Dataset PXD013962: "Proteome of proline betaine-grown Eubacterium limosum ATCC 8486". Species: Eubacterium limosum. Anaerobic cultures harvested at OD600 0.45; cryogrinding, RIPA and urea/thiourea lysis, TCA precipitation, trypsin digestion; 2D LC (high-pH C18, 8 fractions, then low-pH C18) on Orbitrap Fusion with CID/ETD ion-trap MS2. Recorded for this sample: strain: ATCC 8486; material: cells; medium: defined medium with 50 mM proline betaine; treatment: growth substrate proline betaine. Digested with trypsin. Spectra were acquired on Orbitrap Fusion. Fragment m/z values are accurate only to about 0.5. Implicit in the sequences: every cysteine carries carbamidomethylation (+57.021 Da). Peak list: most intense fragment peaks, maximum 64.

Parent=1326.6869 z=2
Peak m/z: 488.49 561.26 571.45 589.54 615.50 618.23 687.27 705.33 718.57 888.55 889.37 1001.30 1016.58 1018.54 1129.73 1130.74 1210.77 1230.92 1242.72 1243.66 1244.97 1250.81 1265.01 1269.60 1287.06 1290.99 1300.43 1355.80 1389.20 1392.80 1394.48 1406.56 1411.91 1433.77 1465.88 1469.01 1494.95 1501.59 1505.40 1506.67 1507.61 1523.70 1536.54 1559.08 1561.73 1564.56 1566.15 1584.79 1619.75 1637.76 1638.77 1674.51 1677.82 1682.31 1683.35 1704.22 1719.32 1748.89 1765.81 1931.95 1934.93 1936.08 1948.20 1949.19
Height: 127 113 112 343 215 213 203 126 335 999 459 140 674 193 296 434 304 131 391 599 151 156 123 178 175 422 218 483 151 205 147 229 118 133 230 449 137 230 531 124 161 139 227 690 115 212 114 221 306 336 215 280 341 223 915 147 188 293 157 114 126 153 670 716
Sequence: DTGACISPFNSFLLLQGLETLSLR (0.99)
Modified residues: only the fixed ones | Chemical formula: C118H190N30O37S | Mass error: -1.4 ppm | Intensity explained: 40% | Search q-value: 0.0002 | Stretches of unproven order: D1-I6, P8-F9, N10-F12, G17-L18, L21-R24
Fragment matches: y(8) = 888.55, y(17) iso1 = 1949.19, y(9) = 1016.58, y(17) = 1948.20, y(12) = 1355.80, y(8) iso1 = 889.37, y(11) = 1242.72, y(5) = 589.54, y(6) = 718.57, y(10) = 1129.73, b(6) = 618.23, b(13)-H2O = 1392.80, b(7)-H2O = 687.27, a(12) or y(23)++ = 1269.60, b(18) iso1 = 1936.08, y(15) = 1704.22, b(14) = 1523.70, y(4) = 488.49, b(7) = 705.33, b(18) = 1934.93, b(14)-NH3 = 1506.67, y(5)-H2O = 571.45